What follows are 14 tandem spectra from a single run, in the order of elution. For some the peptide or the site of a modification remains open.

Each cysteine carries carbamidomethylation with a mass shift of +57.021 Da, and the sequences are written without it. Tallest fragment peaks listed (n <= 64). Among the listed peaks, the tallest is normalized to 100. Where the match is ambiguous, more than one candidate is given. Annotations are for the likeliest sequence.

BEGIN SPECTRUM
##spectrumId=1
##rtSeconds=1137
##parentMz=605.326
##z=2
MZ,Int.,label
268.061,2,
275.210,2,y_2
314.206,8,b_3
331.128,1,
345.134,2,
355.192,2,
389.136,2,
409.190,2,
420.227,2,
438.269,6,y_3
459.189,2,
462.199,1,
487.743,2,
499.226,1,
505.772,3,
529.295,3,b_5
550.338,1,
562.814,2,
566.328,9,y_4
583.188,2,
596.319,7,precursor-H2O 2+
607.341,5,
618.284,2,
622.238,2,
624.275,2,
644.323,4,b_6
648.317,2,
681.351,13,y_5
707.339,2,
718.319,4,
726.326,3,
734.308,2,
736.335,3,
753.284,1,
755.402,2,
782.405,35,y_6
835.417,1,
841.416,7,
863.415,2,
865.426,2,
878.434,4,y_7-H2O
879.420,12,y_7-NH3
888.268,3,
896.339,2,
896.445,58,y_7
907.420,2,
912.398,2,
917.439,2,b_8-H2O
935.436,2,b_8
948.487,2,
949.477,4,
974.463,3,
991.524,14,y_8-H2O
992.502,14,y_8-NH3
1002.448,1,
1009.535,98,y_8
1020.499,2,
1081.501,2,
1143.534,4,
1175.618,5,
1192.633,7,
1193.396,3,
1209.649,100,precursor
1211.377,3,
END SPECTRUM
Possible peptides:
  SILNTDQYKK	0.99
Calculated mass: 1208.6401 Da
Backbone bonds with an ion: 7 of 9
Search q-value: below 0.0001
Taxon: Flavobacterium johnsoniae

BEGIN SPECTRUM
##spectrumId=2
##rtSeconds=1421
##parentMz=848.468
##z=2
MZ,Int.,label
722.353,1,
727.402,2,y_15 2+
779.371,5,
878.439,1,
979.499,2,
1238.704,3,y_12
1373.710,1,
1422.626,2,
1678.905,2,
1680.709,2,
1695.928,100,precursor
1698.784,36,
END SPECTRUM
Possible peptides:
  IEGGTPLKGEITPQGAK	0.60

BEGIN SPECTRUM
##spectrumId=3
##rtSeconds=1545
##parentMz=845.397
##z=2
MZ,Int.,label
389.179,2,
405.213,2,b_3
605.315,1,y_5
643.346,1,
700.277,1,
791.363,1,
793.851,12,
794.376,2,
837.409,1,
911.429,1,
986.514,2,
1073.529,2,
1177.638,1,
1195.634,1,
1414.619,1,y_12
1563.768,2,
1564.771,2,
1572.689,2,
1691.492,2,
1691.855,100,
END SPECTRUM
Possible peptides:
  FKEDTTFSEESELK	0.60

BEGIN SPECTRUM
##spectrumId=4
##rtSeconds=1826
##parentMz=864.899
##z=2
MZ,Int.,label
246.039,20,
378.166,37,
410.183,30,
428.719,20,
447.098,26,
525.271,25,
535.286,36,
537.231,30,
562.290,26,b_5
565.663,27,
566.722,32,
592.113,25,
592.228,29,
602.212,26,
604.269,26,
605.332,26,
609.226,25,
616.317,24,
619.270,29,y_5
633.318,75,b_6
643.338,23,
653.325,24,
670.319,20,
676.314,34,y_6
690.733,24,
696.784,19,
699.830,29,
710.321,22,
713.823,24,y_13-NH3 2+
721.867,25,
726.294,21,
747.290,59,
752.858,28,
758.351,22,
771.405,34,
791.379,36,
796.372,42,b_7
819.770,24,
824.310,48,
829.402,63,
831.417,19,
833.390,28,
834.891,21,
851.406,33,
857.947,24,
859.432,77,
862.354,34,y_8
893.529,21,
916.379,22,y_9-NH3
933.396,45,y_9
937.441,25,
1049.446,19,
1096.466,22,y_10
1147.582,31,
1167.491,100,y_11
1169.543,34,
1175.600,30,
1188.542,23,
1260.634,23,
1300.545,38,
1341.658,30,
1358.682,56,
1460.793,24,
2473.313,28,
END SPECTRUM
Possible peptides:
  VDALYAYADAGNENSR	0.90
Calculated mass: 1727.7751 Da
Backbone bonds with an ion: 6 of 15
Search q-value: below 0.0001
Taxon: Flavobacterium johnsoniae

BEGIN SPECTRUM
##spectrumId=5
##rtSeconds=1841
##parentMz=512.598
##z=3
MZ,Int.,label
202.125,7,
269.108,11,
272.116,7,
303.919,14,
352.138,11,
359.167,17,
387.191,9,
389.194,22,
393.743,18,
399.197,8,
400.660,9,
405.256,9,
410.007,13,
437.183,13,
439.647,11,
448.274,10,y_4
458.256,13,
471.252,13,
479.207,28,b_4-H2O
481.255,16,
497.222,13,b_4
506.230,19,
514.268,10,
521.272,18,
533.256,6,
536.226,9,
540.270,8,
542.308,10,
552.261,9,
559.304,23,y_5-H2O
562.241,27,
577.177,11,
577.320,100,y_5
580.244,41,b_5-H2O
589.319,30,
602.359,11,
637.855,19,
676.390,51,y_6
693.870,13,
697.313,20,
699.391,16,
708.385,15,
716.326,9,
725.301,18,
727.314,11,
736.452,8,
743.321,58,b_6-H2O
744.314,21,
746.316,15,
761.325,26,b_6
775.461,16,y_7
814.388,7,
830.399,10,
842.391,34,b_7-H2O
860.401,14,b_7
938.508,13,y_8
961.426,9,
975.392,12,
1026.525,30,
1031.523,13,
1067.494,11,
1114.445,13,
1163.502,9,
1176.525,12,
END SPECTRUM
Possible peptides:
  EVMHTYVVETLSK	0.99
Calculated mass: 1534.7701 Da
Backbone bonds with an ion: 6 of 12
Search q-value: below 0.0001
Taxon: Flavobacterium johnsoniae

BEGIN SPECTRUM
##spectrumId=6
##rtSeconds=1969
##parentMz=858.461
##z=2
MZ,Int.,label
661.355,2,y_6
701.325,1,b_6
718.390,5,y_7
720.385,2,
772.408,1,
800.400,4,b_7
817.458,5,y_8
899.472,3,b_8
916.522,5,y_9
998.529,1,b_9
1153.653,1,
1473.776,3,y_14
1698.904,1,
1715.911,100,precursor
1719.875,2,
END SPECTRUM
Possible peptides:
  LESSFHVVVGQASSIR	0.90
Calculated mass: 1714.9002 Da
Backbone bonds with an ion: 6 of 15
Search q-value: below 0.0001
Taxon: Flavobacterium johnsoniae

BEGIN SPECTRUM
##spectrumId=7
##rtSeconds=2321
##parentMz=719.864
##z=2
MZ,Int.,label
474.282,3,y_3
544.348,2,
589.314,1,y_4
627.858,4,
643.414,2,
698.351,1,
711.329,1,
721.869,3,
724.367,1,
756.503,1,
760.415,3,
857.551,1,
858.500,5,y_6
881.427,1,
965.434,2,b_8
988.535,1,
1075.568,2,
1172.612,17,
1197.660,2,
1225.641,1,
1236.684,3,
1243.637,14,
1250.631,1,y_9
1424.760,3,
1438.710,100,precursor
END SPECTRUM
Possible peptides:
  STYNDIRDWLR	0.90
Calculated mass: 1437.7001 Da
Backbone bonds with an ion: 4 of 10
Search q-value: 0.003
Taxon: Flavobacterium johnsoniae

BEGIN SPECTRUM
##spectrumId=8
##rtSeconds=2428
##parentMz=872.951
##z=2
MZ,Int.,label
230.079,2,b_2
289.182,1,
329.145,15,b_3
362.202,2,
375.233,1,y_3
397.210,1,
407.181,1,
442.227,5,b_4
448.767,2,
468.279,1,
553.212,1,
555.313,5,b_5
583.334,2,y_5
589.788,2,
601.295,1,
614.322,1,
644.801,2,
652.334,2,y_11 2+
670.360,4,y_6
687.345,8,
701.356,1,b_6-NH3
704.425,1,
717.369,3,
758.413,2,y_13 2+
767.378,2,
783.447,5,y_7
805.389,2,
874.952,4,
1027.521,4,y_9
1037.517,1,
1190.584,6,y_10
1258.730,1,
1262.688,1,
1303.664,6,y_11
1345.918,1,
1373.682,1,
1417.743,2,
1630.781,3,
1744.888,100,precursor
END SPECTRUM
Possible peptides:
  NDVILYDELSHASIR	0.99
Calculated mass: 1743.8792 Da
Backbone bonds with an ion: 9 of 14
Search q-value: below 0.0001

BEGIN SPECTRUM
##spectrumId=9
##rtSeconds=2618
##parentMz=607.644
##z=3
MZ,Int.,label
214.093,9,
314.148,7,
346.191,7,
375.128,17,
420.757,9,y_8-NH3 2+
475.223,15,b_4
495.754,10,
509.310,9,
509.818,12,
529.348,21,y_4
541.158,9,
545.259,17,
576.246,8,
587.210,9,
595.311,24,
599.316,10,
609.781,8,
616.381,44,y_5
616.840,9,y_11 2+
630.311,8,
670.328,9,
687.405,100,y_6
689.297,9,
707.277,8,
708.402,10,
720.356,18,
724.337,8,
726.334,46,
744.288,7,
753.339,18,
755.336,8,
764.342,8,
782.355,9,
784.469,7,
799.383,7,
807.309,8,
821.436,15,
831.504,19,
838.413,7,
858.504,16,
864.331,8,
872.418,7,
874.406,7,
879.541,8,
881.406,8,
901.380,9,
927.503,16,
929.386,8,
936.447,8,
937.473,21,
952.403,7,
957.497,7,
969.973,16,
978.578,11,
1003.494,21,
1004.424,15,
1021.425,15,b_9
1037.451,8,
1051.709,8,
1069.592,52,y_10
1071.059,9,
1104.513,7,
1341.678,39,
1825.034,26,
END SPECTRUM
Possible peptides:
  TLMENYPDGIASIQIR	0.90
Calculated mass: 1819.9138 Da
Backbone bonds with an ion: 7 of 15
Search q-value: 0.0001
Taxon: Flavobacterium johnsoniae

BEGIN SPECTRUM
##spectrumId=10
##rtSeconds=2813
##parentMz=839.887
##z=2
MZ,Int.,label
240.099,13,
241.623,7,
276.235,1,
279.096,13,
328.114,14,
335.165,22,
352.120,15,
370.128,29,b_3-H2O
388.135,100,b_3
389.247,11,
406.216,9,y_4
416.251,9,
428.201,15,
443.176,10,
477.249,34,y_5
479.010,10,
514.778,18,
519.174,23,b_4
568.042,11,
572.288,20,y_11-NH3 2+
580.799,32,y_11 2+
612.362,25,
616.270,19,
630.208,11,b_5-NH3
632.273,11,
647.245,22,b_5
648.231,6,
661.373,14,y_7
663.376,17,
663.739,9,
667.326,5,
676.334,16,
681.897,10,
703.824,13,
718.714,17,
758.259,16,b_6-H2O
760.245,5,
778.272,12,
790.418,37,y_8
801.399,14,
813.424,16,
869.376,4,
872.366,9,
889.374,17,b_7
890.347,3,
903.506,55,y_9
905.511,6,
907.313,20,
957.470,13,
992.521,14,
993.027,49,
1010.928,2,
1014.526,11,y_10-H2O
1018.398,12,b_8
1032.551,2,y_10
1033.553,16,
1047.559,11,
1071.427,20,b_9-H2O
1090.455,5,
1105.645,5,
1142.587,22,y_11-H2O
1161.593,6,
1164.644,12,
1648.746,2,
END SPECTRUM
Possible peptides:
  EEEMQEIEALAAGMK	0.99
Calculated mass: 1677.7590 Da
Backbone bonds with an ion: 8 of 14
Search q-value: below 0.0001
Taxon: Flavobacterium johnsoniae

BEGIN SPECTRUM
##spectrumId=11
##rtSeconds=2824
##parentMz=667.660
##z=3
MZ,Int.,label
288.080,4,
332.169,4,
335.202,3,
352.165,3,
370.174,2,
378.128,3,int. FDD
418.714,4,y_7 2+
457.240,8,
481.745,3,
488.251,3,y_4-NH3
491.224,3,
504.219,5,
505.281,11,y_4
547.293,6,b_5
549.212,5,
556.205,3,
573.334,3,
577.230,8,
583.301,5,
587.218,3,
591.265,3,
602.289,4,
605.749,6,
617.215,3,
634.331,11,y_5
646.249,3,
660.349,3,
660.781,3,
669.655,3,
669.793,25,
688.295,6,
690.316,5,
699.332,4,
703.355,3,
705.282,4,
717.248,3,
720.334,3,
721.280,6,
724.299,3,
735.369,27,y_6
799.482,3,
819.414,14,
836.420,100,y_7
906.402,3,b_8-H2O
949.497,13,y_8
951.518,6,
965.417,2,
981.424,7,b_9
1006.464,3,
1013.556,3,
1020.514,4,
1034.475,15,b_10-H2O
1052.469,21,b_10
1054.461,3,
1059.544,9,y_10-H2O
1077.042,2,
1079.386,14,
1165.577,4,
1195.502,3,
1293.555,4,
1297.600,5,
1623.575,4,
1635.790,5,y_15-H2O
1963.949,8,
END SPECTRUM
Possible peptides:
  LFSQAFDDGAITTENMLK	0.90
Calculated mass: 1999.9561 Da
Backbone bonds with an ion: 7 of 17
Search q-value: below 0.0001
Taxon: Flavobacterium johnsoniae

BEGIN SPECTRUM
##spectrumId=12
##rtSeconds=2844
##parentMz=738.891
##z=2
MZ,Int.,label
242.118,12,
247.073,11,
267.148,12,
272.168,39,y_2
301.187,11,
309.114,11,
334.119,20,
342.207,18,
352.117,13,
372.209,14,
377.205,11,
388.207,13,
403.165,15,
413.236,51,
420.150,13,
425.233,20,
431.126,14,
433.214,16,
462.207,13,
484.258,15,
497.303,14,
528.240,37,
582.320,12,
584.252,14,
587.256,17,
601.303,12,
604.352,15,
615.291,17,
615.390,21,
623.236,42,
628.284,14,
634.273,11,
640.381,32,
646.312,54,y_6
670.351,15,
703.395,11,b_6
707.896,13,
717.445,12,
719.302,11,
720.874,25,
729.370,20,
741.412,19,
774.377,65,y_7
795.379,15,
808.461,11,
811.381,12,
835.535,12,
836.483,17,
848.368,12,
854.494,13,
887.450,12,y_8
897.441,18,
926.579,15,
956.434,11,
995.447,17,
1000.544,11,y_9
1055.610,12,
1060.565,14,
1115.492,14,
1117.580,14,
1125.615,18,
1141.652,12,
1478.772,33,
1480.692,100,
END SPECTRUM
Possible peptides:
  TFIDLLQSTADPR	0.90
Calculated mass: 1475.7620 Da
Backbone bonds with an ion: 5 of 12
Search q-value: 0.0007

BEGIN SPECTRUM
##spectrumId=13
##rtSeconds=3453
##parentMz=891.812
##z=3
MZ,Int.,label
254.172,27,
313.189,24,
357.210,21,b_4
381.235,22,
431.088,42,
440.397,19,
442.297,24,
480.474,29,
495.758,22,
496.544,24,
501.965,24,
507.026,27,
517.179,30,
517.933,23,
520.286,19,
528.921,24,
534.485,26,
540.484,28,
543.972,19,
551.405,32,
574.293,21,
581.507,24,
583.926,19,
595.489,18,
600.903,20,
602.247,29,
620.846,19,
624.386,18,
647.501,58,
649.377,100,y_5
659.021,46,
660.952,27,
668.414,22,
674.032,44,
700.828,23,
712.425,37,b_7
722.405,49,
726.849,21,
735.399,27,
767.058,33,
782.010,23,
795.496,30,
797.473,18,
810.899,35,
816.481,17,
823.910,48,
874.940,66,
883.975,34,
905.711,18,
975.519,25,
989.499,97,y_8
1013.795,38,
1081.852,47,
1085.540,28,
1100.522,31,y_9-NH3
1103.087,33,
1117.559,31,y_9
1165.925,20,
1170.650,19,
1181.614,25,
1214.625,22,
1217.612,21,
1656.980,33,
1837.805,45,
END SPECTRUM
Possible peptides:
  TAAILLETIQGGAGFIQPENNFLQK	0.60

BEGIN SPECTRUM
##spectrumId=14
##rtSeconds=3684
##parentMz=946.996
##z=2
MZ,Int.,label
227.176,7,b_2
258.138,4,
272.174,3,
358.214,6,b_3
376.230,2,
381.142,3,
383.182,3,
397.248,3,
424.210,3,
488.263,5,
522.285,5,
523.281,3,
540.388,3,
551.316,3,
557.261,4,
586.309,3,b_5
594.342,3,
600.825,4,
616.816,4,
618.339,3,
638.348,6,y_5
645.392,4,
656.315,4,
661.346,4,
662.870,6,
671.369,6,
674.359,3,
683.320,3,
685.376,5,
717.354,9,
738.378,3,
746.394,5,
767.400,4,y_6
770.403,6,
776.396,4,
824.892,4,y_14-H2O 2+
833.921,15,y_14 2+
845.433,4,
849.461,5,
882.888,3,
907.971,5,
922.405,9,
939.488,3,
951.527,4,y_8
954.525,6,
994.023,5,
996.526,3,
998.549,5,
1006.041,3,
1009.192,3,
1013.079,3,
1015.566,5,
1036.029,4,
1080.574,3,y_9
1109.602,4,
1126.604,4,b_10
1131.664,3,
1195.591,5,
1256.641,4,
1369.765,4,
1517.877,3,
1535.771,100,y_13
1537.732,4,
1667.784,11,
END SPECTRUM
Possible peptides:
  ILMPMLNEAIETLYNK	0.90
Calculated mass: 1891.9787 Da
Backbone bonds with an ion: 7 of 15
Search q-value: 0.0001

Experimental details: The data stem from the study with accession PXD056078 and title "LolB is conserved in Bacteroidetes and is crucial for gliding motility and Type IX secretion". The sample comes from Flavobacterium johnsoniae. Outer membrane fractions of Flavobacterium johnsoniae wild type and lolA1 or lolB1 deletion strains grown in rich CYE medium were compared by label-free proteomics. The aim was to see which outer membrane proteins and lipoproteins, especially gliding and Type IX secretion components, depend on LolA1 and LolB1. Peptides were generated by digestion with trypsin. The instrument used was timsTOF Pro.